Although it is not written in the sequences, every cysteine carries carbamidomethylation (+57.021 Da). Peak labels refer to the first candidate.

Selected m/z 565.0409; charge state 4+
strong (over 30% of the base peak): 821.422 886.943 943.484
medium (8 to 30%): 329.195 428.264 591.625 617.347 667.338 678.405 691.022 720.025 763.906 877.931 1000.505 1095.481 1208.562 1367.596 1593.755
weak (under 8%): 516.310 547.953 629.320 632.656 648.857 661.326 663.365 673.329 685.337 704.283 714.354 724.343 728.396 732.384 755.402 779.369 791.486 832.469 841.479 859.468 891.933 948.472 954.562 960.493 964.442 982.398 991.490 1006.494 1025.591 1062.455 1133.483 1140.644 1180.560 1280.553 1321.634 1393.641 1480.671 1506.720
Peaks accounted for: 329.195: y(3) +PGR | 428.264: y(4) +V | 678.405: y(6) +LH | 791.486: y(7) +I | 1025.591: y(9) +SF | 648.857: y(11)²⁺ +RD | 763.906: y(13)²⁺ +TE | 821.422: y(14)²⁺ +D | 547.953: y(14)³⁺ | 886.943: y(15)²⁺ +M | 591.625: y(15)³⁺ | 943.484: y(16)²⁺ +I | 629.320: y(16)³⁺ | 1000.505: y(17)²⁺ +N | 667.338: y(17)³⁺ | 691.022: y(18)³⁺ +A | 720.025: y(19)³⁺ +S | 755.402: y(13)-NH3²⁺ | 877.931: y(15)-H2O²⁺ | 991.490: y(17)-H2O²⁺
Top hit: VSANIMDTERDSFILHVPGR (0.99)
PTMs: none
Formula: C97H157N29O31S
Precursor mass error: +1.1 ppm
Intensity explained: 68%
Backbone bonds with an ion: 13 of 19
Order not fixed by the main ion series: T8-E9, R10-D11, S12-F13, L15-H16, P18-R20

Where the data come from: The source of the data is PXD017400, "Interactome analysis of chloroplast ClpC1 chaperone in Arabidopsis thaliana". The sample comes from Arabidopsis thaliana. Conditions of this sample: material: rosette leaf, StrepTactin affinity eluate. Digestion enzyme: trypsin. Instrument = Q Exactive.